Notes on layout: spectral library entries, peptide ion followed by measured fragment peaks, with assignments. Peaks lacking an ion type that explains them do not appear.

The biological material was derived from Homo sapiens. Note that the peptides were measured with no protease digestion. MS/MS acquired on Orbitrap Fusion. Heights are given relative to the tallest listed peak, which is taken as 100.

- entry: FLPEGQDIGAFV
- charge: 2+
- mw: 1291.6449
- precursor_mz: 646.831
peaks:
1175.576 -> 49 b11
1032.504 -> 8 y10
1028.509 -> 100 b10
1011.484 -> 6 b10-NH3
957.467 -> 7 b9
900.450 -> 25 b8
787.364 -> 6 b7
672.339 -> 19 b6
640.294 -> 6 internal-PEGQDI
637.827 -> 6 p-H2O²⁺
621.327 -> 8 y6
527.211 -> 25 internal-PEGQD
487.255 -> 4 b4
412.185 -> 15 internal-PEGQ
393.215 -> 8 y4
375.206 -> 3 y4-H2O
336.194 -> 3 y3
284.126 -> 5 internal-PEG
276.136 -> 5 internal-GAF
265.155 -> 47 y2
261.161 -> 7 b2
233.166 -> 10 a2
227.103 -> 7 internal-PE
219.113 -> 2 internal-AF
199.108 -> 5 internal-PE-CO
191.118 -> 3 internal-AF-CO
120.081 -> 87 imm(F)
118.086 -> 10 y1
Conf.: very strong

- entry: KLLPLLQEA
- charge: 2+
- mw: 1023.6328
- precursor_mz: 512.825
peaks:
1024.642 -> 83 p
935.590 -> 42 b8
806.549 -> 67 b7
678.492 -> 41 b6
670.377 -> 90 y6
652.363 -> 7 y6-H2O
581.330 -> 12 internal-PLLQE
565.407 -> 38 b5
537.413 -> 6 a5
503.820 -> 5 p-H2O²⁺
452.288 -> 9 internal-PLLQ
403.777 -> 8 b7²⁺
355.270 -> 76 b3
347.156 -> 13 y3
339.750 -> 5 b6²⁺
338.243 -> 7 b3-NH3
337.259 -> 12 b3-H2O
329.145 -> 8 y3-H2O
327.277 -> 5 a3
324.228 -> 13 internal-LLP
242.186 -> 7 b2
242.150 -> 6 internal-LQ
219.097 -> 12 y2
211.144 -> 13 internal-LP
201.087 -> 35 y2-H2O
183.149 -> 10 internal-LP-CO
102.054 -> 11 imm(E)
101.070 -> 14 imm(Q)
90.055 -> 12 y1
86.096 -> 100 imm(L/I)
84.080 -> 37 imm(K-NH3)
84.044 -> 20 imm(E-H2O)
Conf.: very strong

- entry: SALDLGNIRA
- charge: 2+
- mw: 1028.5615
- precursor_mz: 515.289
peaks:
1029.573 -> 100 p
940.522 -> 8 b9
871.500 -> 44 y8
853.492 -> 3 y8-H2O
784.422 -> 2 b8
758.418 -> 58 y7
740.404 -> 1 y7-H2O
643.390 -> 38 y6
626.362 -> 1 y6-NH3
557.294 -> 1 b6
530.305 -> 45 y5
513.276 -> 1 y5-NH3
506.289 -> 3 p-H2O²⁺
500.272 -> 9 b5
482.262 -> 1 b5-H2O
473.283 -> 6 y4
472.277 -> 2 a5
400.183 -> 1 internal-DLGN
387.189 -> 9 b4
369.177 -> 2 b4-H2O
359.241 -> 3 y3
300.156 -> 2 internal-ALD
285.156 -> 2 internal-LGN
272.161 -> 7 b3
246.157 -> 3 y2
229.118 -> 6 internal-LD
201.123 -> 5 internal-LD-CO
185.129 -> 2 internal-AL
172.072 -> 2 internal-GN
171.113 -> 1 internal-LG
159.076 -> 13 b2
157.133 -> 2 internal-AL-CO
131.082 -> 15 a2
86.096 -> 32 imm(L/I)
Conf.: very strong

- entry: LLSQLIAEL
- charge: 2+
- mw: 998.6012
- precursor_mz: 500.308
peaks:
999.606 -> 8 p
868.514 -> 100 b8
850.502 -> 10 b8-H2O
840.520 -> 6 a8
773.439 -> 6 y7
755.430 -> 17 y7-H2O
739.472 -> 52 b7
721.461 -> 5 b7-H2O
711.479 -> 4 a7
668.435 -> 94 b6
650.424 -> 11 b6-H2O
640.439 -> 8 a6
558.350 -> 4 y5
555.351 -> 47 b5
538.327 -> 7 b5-NH3
537.340 -> 10 b5-H2O
527.356 -> 11 a5
445.266 -> 11 y4
442.267 -> 32 b4
427.256 -> 4 y4-H2O
424.257 -> 16 b4-H2O
414.272 -> 6 a4
355.234 -> 4 internal-QLI
332.182 -> 49 y3
329.183 -> 29 internal-LSQ
314.208 -> 4 b3
314.171 -> 15 y3-H2O
311.172 -> 10 internal-LSQ-H2O
298.213 -> 4 internal-LIA
261.145 -> 14 y2
243.134 -> 46 y2-H2O
242.150 -> 5 internal-QL
227.175 -> 24 b2
216.098 -> 23 internal-SQ
201.087 -> 48 internal-AE
199.181 -> 24 a2
185.128 -> 7 internal-IA
173.092 -> 19 internal-AE-CO
157.134 -> 3 internal-IA-CO
132.102 -> 74 y1
102.055 -> 22 imm(E)
101.071 -> 6 imm(Q)
86.096 -> 100 imm(L/I)
84.044 -> 15 imm(E-H2O)
Conf.: very strong

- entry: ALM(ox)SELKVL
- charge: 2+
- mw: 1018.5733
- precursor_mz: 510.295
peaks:
1019.581 -> 100 p
888.488 -> 8 b8
835.461 -> 7 y7
818.429 -> 3 y7-NH3
789.419 -> 3 b7
771.468 -> 1 y7-CH4SO
688.427 -> 7 y6
661.327 -> 2 b6
548.240 -> 2 b5
530.228 -> 1 b5-H2O
477.201 -> 2 internal-LM(ox)SE
472.351 -> 2 y4
444.749 -> 3 b8²⁺
418.234 -> 2 y7²⁺
409.228 -> 1 y7-H2O²⁺
364.118 -> 3 internal-M(ox)SE
359.266 -> 2 y3
332.164 -> 3 b3
231.170 -> 3 y2
185.129 -> 3 b2
157.133 -> 7 a2
132.102 -> 5 y1
86.096 -> 17 imm(L/I)
84.080 -> 3 imm(K-NH3)
84.044 -> 1 imm(E-H2O)
Conf.: very strong

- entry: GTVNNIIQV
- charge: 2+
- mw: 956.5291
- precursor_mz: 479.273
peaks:
840.458 -> 93 b8
823.434 -> 29 b8-NH3
822.448 -> 9 b8-H2O
712.399 -> 68 b7
700.400 -> 6 y6
695.375 -> 39 b7-NH3
694.388 -> 18 b7-H2O
684.404 -> 4 a7
599.316 -> 52 b6
582.290 -> 37 b6-NH3
581.305 -> 17 b6-H2O
486.231 -> 18 b5
472.314 -> 7 y4
469.204 -> 12 b5-NH3
468.221 -> 5 b5-H2O
455.262 -> 7 internal-NNII
441.246 -> 7 internal-VNNI
372.189 -> 5 b4
359.229 -> 27 y3
342.202 -> 5 y3-NH3
342.178 -> 17 internal-NNI
328.161 -> 9 internal-VNN
246.145 -> 47 y2
242.150 -> 21 internal-IQ
240.134 -> 13 b3-H2O
229.118 -> 48 y2-NH3
229.093 -> 20 internal-NN
228.134 -> 58 y2-H2O
214.118 -> 9 internal-VN
159.076 -> 9 b2
131.081 -> 8 a2
118.086 -> 59 y1
101.071 -> 40 imm(Q)
86.096 -> 100 imm(L/I)
84.044 -> 42 imm(Q-NH3)
Conf.: very strong